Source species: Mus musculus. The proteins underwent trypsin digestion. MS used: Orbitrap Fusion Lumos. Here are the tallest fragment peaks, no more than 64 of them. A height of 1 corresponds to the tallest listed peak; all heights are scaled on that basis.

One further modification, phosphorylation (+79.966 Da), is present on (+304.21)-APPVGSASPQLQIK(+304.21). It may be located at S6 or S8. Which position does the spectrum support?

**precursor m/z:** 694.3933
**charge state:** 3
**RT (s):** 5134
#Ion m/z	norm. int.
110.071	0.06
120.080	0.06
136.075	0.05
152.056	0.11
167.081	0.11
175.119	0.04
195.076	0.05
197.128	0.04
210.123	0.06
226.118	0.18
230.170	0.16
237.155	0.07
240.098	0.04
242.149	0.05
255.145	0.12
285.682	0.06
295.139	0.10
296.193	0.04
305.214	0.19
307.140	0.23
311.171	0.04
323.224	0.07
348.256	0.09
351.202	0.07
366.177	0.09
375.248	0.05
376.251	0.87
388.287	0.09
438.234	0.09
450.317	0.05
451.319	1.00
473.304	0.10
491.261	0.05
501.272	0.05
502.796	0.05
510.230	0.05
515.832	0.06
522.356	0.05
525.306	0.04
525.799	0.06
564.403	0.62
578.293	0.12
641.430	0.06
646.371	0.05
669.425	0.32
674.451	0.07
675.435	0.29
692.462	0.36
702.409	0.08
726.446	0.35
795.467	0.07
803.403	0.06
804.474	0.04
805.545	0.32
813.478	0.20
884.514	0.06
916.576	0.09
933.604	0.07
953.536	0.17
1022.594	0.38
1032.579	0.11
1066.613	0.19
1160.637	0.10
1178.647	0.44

Localized to S8: (+304.21)-APPVGSAS(+79.97)PQLQIK(+304.21). The evidence from b(6) at 813.478 and b(7) at 884.514 fits S8 and not S6.

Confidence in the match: secure, 99%
Identified fragments: internal PV at 197.128, internal PQ at 226.118, internal QL at 242.149, cleaved tag at 305.214, a(1) at 348.256, internal PPVG at 351.202, b(1) at 376.251, internal PPVGS at 438.234, y(1) at 451.319, b(2) at 473.304, y(6)^2+ at 515.832, y(2) at 564.403, a(4) at 641.430, b(4) at 669.425, y(3)-H2O at 674.451, y(3)-NH3 at 675.435, y(3) at 692.462, b(5) at 726.446, b(6)-H2O at 795.467, y(13)-H3PO4^2+ at 804.474, y(4) at 805.545, b(6) at 813.478, b(7) at 884.514, y(5)-NH3 at 916.576, y(5) at 933.604, b(8)-H3PO4 at 953.536, b(10)-H3PO4 at 1178.647